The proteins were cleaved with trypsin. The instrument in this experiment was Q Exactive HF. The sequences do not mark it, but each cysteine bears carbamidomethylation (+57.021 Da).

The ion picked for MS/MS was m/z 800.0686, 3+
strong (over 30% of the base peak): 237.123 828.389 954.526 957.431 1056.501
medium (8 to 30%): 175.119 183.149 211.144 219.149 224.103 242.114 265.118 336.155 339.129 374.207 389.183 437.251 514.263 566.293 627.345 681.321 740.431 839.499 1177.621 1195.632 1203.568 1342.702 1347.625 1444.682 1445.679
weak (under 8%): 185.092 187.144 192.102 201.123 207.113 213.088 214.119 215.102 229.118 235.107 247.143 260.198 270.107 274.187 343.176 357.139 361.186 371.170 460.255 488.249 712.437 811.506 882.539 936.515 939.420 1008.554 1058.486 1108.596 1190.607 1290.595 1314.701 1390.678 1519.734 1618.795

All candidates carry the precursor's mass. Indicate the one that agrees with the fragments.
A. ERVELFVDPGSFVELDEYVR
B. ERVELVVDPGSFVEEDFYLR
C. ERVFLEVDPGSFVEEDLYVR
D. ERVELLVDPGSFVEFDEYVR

(D)
Totals of matched b and y ions: 7 for A, 4 for B, 3 for C and 20 for D.

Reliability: very high
Peak annotations:
y1+	175.119
DP-CO internal	185.092
VE-CO internal	201.123
SF-CO internal	207.113
DP internal	213.088
VD internal	215.102
FV-CO internal	219.149
PGS-H2O internal	224.103
VE internal	229.118
SF internal	235.107
PGS internal	242.114
FV internal	247.143
DPG internal	270.107
y2+	274.187
DPGS internal	357.139
PGSF internal	389.183
y3+	437.251
PGSFV internal	488.249
b4+	514.263
y4+	566.293
b5+	627.345
y5+	681.321
a6+	712.437
b6+	740.431
a7+	811.506
y6+	828.389
b7+	839.499
b8-H2O+	936.515
y7-H2O+	939.420
b8+	954.526
y7+	957.431
y8+	1056.501
b10+	1108.596
b11-H2O+	1177.621
b11+	1195.632
y9+	1203.568
y10+	1290.595
a12+	1314.701
b12+	1342.702
y11+	1347.625
y12+	1444.682
y12+ isotope	1445.679